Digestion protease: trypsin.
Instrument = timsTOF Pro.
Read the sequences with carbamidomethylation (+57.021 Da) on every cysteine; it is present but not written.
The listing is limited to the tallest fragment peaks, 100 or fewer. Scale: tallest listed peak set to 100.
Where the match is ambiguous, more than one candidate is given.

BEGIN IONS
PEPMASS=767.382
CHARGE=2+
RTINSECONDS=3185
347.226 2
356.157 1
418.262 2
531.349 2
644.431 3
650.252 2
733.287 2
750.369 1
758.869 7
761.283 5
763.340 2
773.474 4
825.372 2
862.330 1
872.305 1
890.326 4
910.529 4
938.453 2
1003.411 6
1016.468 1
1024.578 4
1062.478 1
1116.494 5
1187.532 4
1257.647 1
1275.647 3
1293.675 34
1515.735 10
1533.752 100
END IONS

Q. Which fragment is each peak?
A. 347.23 is y3; 418.26 is y4; 531.35 is y5; 644.43 is y6; 650.25 is int. PGDNHE; 733.29 is a7; 758.87 is p-NH3 2+; 761.28 is b7; 773.47 is y7; 862.33 is a8; 872.31 is b8-H2O; 890.33 is b8; 910.53 is y8; 1003.41 is b9; 1024.58 is y9; 1116.49 is b10; 1187.53 is b11; 1293.68 is y12; 1533.75 is p

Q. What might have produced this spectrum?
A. [Gln->pyro-Glu]-QEPGDNHEILASLK
Est. probability: 99%

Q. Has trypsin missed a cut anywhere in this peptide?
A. Zero.

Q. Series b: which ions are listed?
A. b7, b8, b9, b10 and b11.